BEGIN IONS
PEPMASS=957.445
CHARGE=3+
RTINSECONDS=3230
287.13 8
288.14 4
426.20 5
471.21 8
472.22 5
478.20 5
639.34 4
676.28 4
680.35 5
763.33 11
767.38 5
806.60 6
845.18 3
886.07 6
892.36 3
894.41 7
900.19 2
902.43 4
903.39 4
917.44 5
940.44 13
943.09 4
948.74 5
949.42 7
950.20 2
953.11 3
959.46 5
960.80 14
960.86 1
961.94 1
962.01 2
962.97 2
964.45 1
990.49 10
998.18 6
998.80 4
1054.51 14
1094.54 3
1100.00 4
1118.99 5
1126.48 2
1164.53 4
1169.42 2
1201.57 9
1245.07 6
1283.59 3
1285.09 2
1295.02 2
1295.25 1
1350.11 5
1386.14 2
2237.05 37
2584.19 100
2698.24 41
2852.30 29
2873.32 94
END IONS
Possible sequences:
#1 TANPSYEEVC[Carbamidomethyl]TGTTGHAEVVQITYDK 0.90
Modified residues: carbamidomethylation on C10
Theoretical neutral mass: 2869.3076 Da
Explained intensity: 46%
From protein: Peptide methionine sulfoxide reductase MsrA (msrA, A5FNB2)
Residues: 60-85
Protein's organism: Flavobacterium johnsoniae
Observed mass: 2869.313 Da
Order not shown by the fragments: T1-A2, P4-S5, C10-T14, G15-V20, I22-K26
Matched peaks:
  2584.19 y23
  2698.24 y24
  2237.05 y20
  1054.51 y19^2+
  940.44 y17^2+
  763.33 b7
  471.21 b5
  287.13 b3
  680.35 y12^2+
  767.38 y6
  639.34 y5
  1164.53 b22-NH3^2+
  892.36 b8
  1283.59 y23-H2O^2+

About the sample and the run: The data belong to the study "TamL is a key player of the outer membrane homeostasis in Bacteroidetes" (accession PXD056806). The sample was taken from Flavobacterium johnsoniae. Conditions of this sample: medium: CYE medium. Protein digestion was performed with trypsin. MS used: timsTOF Pro.